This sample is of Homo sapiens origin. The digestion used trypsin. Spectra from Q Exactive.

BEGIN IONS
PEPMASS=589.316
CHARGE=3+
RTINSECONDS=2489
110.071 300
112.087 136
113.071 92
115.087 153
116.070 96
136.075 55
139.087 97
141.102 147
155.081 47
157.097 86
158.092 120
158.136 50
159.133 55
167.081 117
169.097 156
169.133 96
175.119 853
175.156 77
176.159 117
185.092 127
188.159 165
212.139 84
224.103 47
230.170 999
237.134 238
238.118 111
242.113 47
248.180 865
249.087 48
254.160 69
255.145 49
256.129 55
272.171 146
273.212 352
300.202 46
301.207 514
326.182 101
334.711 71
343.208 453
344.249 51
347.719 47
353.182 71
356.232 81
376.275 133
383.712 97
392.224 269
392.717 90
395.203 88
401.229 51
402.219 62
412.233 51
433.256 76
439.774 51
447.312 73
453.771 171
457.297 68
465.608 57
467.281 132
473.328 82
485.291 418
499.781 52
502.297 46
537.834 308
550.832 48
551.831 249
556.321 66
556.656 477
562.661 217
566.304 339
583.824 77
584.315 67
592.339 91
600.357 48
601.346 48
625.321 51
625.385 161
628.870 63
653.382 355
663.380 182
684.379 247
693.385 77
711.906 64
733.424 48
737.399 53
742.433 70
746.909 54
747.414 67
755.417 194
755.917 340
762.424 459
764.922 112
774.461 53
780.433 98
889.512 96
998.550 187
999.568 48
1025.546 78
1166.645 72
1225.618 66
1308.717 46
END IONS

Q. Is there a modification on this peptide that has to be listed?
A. Yes, it bears a TMT 6/10/11-plex tag on the N-terminus and phosphorylation on S12.

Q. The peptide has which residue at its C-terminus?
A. Arginine (R).

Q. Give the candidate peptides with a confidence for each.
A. (+229.16)-APSPAPRPVPGS(+79.97)PAR (confidence 99%)

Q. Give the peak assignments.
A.
R-NH3 immonium	112.087
y1-NH3	158.092
y1	175.119
tag ion	230.170
internal SPA-H2O	238.118
internal SPA	256.129
a1	273.212
b1	301.207
y3-NH3	326.182
y3	343.208
internal PSPA	353.182
y4-H3PO4	412.233
b7²⁺	453.771
a3	457.297
b3-H2O	467.281
b3	485.291
b8²⁺	502.297
b9²⁺	551.831
precursor-H3PO4³⁺	556.656
y6-H3PO4	566.304
y12-H3PO4²⁺	592.339
b10²⁺	600.357
a5	625.385
b11²⁺	628.870
b5	653.382
b12-H3PO4²⁺	663.380
y14-H3PO4²⁺	684.379
b13-H3PO4²⁺	711.906
y8-H3PO4	762.424
b7-NH3	889.512

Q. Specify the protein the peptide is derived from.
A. Rootletin (CROCC, Q5TZA2), residues 1449 to 1463.

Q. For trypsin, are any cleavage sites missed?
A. No, none.